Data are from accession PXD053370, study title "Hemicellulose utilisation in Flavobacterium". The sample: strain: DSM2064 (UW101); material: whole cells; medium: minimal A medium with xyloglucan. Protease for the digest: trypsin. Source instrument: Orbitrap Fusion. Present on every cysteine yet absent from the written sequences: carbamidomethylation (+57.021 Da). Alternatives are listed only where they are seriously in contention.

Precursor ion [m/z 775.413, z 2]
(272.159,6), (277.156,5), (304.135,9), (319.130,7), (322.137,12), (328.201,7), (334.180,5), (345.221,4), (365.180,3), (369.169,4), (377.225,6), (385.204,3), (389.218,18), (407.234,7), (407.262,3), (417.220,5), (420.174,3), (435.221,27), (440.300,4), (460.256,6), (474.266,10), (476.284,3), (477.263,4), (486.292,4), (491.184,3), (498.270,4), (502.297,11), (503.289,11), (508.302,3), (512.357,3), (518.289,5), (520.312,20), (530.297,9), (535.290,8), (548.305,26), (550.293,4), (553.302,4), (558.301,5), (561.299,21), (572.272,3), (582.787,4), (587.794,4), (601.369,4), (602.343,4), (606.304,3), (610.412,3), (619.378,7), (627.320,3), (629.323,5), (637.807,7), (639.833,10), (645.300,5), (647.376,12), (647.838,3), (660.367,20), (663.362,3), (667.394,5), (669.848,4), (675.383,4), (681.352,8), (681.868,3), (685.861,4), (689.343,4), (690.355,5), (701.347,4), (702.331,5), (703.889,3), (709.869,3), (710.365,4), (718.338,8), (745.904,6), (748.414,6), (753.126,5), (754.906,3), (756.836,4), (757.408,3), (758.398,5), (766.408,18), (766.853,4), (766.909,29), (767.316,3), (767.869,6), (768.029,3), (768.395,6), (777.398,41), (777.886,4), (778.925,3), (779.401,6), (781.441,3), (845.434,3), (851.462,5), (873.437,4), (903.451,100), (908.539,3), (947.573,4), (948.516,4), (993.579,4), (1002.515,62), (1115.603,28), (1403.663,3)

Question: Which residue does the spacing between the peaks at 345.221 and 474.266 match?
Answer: The spacing comes out at 129.045. That corresponds to glutamate (E), residue mass 129.043.

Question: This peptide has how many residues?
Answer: 14 amino acid residues.

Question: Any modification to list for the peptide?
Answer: No.

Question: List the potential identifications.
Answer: IGTYLVENVSEVAR
Reliability: near certain

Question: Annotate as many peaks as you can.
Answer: 903.451 = y8, 1002.515 = y9, 766.909 = prec-NH3^2, 1115.603 = y10, 435.221 = b4, 548.305 = b5, 561.299 = y5, 520.312 = a5, 660.367 = y6, 766.408 = prec-H2O^2, 647.376 = b6, 322.137 = internal GTY, 474.266 = y4, 639.833 = y11^2, 530.297 = b5-H2O, 681.352 = y12-H2O^2, 328.201 = y3-NH3, 619.378 = a6, 272.159 = b3, 417.220 = b4-H2O, 690.355 = y12^2, 758.398 = b7-H2O, 558.301 = y10^2, 345.221 = y3, 873.437 = b8-NH3, 710.365 = y13-NH3^2, 709.869 = y13-H2O^2

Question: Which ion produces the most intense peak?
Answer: The m/z 903.451 peak is y8, meaning the last 8 residues (ENVSEVAR), charge 1+.

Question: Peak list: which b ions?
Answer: b3, b4, b5 and b6.

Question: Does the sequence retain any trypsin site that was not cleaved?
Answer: No, none.